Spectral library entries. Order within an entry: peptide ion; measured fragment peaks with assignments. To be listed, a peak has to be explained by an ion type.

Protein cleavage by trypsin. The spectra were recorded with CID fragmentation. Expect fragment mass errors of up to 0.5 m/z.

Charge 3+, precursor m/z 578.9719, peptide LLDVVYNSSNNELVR
387.21/39 [y3]
416.30/22 [y7++]
441.28/32 [b4]
452.86/19 [b8++]
459.80/50 [y8++]
540.29/75 [b5]
598.41/100 [y10++]
647.88/33 [y11++]
674.95/40 [b12++]
703.32/41 [b6]
731.49/19 [b13++]
755.08/71 [y13++]
781.00/46 [b14++]
831.36/23 [y7]
Certainty: 99%

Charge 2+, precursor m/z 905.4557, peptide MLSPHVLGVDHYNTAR
468.00/88 [b9++]
691.42/31 [y12++]
739.96/67 [y13++]
761.37/100 [y6]
778.29/42 [b7]
840.08/31 [y15++]
896.22/67 [precursor-H2O++]
1032.47/53 [y9]
1033.40/30 [y9 isotope]
1049.50/62 [b10]
1145.56/62 [y10]
1244.72/34 [y11]
Certainty: 98%

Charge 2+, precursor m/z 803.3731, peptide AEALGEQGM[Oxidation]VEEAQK
586.14/25 [y5-H2O]
604.08/36 [y5]
611.18/43 [y11++]
668.07/27 [y12++]
699.40/25 [b7]
703.47/83 [y6 or y13++]
794.37/58 [precursor-H2O++]
907.36/100 [y8]
1035.34/24 [y9]
1131.52/23 [b11]
1221.39/68 [y11]
1459.69/32 [b14]
1460.59/21 [b14 isotope]
Certainty: 99%